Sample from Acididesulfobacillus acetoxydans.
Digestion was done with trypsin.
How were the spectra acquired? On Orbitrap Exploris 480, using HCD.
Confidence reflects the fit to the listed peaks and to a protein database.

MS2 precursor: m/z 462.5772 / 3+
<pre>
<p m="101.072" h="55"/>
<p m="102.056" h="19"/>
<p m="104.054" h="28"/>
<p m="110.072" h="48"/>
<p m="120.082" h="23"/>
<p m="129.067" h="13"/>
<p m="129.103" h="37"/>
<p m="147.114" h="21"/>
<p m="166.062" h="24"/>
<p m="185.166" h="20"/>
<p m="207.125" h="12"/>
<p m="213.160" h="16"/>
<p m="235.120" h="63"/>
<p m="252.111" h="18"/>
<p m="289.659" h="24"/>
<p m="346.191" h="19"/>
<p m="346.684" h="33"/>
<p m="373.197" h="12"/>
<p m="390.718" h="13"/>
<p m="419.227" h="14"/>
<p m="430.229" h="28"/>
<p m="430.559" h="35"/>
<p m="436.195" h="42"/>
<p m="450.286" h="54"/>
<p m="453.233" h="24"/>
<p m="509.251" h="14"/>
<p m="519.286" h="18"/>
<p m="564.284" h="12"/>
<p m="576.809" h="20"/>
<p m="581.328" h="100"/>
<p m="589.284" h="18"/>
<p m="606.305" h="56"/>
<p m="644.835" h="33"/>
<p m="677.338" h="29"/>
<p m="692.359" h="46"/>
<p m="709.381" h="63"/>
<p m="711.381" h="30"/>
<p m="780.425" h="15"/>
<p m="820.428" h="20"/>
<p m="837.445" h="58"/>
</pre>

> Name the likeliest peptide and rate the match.
PHNSLGAQMFRK
Conf.: very high

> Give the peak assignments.
immonium Q = 101.07, immonium M = 104.05, immonium H = 110.07, immonium F = 120.08, internal-GA = 129.07, y1-H2O = 129.10, y1 = 147.11, a2 = 207.13, b2 = 235.12, internal-HN = 252.11, y5-NH3^2+ = 346.68, y6^2+ = 390.72, y7^2+ = 419.23, y11^3+ = 430.23, y11^3+ isotope = 430.56, b4 = 436.20, y3 = 450.29, y9^2+ = 519.29, y4 = 581.33, b6 = 606.31, y11^2+ = 644.84, b7 = 677.34, y5-NH3 = 692.36, y5 = 709.38, y6 = 780.43, y7-NH3 = 820.43, y7 = 837.45